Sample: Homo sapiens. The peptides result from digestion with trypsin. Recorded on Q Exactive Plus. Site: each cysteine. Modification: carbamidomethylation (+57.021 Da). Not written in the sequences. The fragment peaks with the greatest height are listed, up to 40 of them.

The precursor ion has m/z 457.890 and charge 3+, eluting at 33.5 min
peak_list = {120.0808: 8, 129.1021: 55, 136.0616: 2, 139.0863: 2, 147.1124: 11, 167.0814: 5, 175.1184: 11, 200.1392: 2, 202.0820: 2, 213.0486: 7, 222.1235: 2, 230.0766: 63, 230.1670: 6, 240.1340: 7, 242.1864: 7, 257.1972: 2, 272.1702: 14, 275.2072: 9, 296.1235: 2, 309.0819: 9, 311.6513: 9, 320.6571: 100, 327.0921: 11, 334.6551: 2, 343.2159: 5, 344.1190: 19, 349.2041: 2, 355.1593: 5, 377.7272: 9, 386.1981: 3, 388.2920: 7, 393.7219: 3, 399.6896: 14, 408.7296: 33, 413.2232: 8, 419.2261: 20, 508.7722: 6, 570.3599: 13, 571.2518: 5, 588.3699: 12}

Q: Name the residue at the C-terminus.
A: Lysine, written K.

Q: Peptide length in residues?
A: Residue count: 11.

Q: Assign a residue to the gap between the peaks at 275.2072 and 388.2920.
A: Observed difference: 113.0848. Matching residue: leucine or isoleucine (L/I). Residue mass: 113.0841.

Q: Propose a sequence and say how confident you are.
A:
1. EKDFS[+79.9663]PEALKK, probability 0.99

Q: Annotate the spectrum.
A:
y1+	147.1124
y2+	275.2072
y3+	388.2920
y4++	230.1670
y5+	588.3699
y6++	343.2159
b5++	344.1190
y1-H2O+	129.1021
y2-H2O+	257.1972
y5-H2O+	570.3599
y7-H3PO4++	377.7272
y9-H3PO4++	508.7722
b2-H2O+	240.1340
b3-H2O+	355.1593
imm F	120.0808

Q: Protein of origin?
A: Eukaryotic translation initiation factor 3 subunit H (EIF3H, O15372), residues 179 to 189.